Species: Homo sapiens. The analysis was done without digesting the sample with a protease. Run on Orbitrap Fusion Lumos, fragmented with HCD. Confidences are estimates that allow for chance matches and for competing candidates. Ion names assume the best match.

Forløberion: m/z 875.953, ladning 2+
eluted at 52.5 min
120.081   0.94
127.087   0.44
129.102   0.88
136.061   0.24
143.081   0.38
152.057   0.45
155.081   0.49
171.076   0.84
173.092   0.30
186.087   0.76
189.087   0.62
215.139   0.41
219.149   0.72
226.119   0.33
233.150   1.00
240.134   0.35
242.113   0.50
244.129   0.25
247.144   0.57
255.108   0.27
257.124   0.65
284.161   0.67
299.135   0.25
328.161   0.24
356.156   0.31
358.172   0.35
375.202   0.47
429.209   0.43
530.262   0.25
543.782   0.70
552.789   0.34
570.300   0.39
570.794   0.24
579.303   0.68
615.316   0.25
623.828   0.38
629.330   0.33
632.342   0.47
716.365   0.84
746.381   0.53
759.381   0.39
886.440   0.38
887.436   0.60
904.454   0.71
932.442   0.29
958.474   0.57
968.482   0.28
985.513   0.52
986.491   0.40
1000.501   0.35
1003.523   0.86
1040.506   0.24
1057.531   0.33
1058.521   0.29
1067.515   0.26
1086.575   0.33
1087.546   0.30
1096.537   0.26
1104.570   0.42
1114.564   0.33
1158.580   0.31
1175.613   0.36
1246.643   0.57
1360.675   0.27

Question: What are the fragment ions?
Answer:
233.15: y2
247.14: b2
375.20: b3
632.34: b5
746.38: b6
904.45: b8
1003.52: b9
1104.57: b10
552.79: b10^2
1175.61: b11
1246.64: b12
623.83: b12^2
1360.68: b13
716.37: b14^2
215.14: y2-H2O
629.33: y7-H2O
358.17: b3-NH3
615.32: b5-NH3
886.44: b8-H2O
887.44: b8-NH3
985.51: b9-H2O
986.49: b9-NH3
1087.55: b10-NH3
543.78: b10-H2O^2
1158.58: b11-NH3
579.30: b11-H2O^2
219.15: a2
143.08: AA internal
155.08: TA-H2O internal
171.08: ST-H2O internal
173.09: TA internal
186.09: AN internal
189.09: ST internal
226.12: TAA-H2O internal
244.13: TAA internal
257.12: AAN internal
328.16: AANA internal
429.21: KENG internal
120.08: imm F

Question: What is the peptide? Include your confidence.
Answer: {"VFQKENGTVTAANASTL": 0.99}

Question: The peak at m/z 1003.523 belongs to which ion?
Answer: m/z 1003.523 corresponds to b9, i.e. the first 9 residues (VFQKENGTV), charge 1+.

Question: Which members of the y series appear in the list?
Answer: y2.